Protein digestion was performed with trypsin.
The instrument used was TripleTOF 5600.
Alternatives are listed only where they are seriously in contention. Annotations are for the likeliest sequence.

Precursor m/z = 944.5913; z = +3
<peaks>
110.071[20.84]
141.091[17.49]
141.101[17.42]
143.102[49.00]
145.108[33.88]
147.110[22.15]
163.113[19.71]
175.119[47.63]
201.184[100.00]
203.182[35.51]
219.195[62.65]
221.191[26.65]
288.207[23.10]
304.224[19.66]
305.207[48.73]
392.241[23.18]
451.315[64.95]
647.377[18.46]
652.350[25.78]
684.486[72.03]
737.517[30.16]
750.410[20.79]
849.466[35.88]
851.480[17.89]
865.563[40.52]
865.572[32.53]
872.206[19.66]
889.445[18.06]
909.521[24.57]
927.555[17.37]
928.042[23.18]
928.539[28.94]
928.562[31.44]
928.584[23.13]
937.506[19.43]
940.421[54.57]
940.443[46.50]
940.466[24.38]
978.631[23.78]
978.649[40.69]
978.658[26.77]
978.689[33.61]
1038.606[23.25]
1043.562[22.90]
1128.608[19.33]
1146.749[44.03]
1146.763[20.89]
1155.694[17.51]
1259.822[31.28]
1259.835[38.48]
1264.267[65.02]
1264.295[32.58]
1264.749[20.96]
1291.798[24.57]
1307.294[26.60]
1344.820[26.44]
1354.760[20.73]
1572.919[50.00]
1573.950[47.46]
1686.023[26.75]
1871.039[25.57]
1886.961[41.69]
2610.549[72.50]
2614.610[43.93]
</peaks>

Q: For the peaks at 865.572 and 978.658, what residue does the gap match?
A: The gap comes to 113.086. The residue that fits is leucine or isoleucine (L/I), residue mass 113.084.

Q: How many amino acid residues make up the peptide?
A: 18 residues in total.

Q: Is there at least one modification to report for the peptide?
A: Yes, as follows: an iTRAQ 8-plex tag on the N-terminus, an iTRAQ 8-plex tag on K1 and an iTRAQ 8-plex tag on K9.

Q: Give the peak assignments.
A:
175.119 y1
288.207 y2
684.486 y6
737.517 b1
865.572 b3
927.555 y14 2+
928.539 y8
978.658 b4
1043.562 y9
1146.749 b6
1259.835 b7
1264.267 b16-NH3 2+
1572.919 y11
1686.023 y12

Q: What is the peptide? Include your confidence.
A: (+304.21)-K(+304.21)GAIPALPK(+304.21)DEDVLALIR
Confidence: 99%

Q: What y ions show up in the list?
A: y1, y2, y6, y8, y9, y11, y12 and y14.

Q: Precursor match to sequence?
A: From the calculated m/z, 944.5877, an error of +3.8 ppm follows.